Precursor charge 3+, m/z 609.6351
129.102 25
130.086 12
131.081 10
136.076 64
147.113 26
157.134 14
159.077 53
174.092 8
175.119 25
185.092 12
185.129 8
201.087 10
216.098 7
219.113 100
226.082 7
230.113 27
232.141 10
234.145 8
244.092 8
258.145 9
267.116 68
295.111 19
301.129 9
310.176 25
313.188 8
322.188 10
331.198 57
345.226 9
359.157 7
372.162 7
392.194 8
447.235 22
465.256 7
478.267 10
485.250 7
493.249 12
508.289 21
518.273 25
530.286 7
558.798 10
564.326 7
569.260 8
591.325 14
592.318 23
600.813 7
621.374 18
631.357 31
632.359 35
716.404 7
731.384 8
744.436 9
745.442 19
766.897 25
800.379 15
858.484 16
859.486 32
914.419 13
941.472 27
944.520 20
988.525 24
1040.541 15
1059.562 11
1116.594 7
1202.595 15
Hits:
- YMAGGIGHVGATSFFPSK - 90%
Modified residues: none; Calculated mass: 1825.8821 Da; Error: +0.7 ppm; Share of listed intensity explained: 34%
Fragment annotation:
129.102 25 y1-H2O
130.086 12 y1-NH3
131.081 10 none
136.076 64 immonium Y
147.113 26 y1
157.134 14 none
159.077 53 none
174.092 8 none
175.119 25 none
185.092 12 none
185.129 8 none
201.087 10 none
216.098 7 none
219.113 100 none
226.082 7 none
230.113 27 internal GAT
232.141 10 none
234.145 8 y2
244.092 8 none
258.145 9 none
267.116 68 a2
295.111 19 b2
301.129 9 none
310.176 25 none
313.188 8 y3-H2O
322.188 10 none
331.198 57 y3
345.226 9 none
359.157 7 none
372.162 7 none
392.194 8 internal FFP
447.235 22 none
465.256 7 none
478.267 10 y4
485.250 7 none
493.249 12 none
508.289 21 none
518.273 25 none
530.286 7 none
558.798 10 none
564.326 7 none
569.260 8 none
591.325 14 none
592.318 23 none
600.813 7 none
621.374 18 none
631.357 31 none
632.359 35 none
716.404 7 none
731.384 8 y15^2
744.436 9 none
745.442 19 none
766.897 25 y16^2
800.379 15 none
858.484 16 none
859.486 32 none
914.419 13 none
941.472 27 y9
944.520 20 none
988.525 24 none
1040.541 15 y10
1059.562 11 none
1116.594 7 none
1202.595 15 none

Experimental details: The biological material was derived from Maribacter sp. MAR_2009_72. Experimental condition: strain: MAR_2009_72 (DSM 29384); material: cells; medium: HaHa_100V with 0.3 g/L casamino acids; treatment: galactose; dose: 2 g/L; time: harvest at OD600 0.25. The proteins underwent trypsin digestion. The measurements used Q Exactive HF as the mass spectrometer and HCD for fragmentation.